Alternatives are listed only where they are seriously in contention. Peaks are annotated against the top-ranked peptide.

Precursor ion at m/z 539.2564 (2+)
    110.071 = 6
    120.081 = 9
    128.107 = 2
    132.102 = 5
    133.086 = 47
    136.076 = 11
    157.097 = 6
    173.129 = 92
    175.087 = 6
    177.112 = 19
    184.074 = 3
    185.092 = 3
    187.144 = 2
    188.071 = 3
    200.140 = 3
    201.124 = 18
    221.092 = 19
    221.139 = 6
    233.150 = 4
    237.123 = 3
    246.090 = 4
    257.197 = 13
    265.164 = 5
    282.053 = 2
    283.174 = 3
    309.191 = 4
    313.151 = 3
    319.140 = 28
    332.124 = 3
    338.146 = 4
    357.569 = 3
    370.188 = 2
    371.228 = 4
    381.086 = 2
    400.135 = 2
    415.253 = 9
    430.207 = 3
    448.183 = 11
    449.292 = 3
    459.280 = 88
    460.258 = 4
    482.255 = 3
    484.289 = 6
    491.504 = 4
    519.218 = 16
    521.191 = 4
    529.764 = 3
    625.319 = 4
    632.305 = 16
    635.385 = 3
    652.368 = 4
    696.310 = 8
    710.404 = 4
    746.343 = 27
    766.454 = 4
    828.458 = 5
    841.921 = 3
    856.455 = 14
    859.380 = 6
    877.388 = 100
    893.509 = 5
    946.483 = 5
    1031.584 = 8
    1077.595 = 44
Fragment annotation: 110.071 immonium H, 136.076 immonium Y, 173.129 a2, 201.124 b2, 246.090 int MN, 319.140 y2, 338.146 int AEH, 448.183 y3, 519.218 y4, 632.305 y5, 746.343 y6, 859.380 y7-18, 877.388 y7
Candidate: TVMNIAEHY
Certainty: 0.99
Next best: none in contention
Molecular formula: C47H72N12O15S
Theoretical neutral mass: 1076.4961 Da
Error: +2.0 ppm
Bond coverage: 6 of 8
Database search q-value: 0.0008
Source protein: Eukaryotic translation initiation factor 3 subunit B (EIF3B, P55884)
Taxon: Homo sapiens
Neutral mass: 1076.498 Da

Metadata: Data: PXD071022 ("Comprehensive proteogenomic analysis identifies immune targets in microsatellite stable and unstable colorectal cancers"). Source species: Homo sapiens. The sample: material: primary tumor tissue (colon); clinical group: mucinous adenocarcinoma; extract: HLA class I peptides (W6/32 immunoprecipitation). Proteolytic digestion was not part of the sample preparation. What were the spectra measured on? Orbitrap Ascend.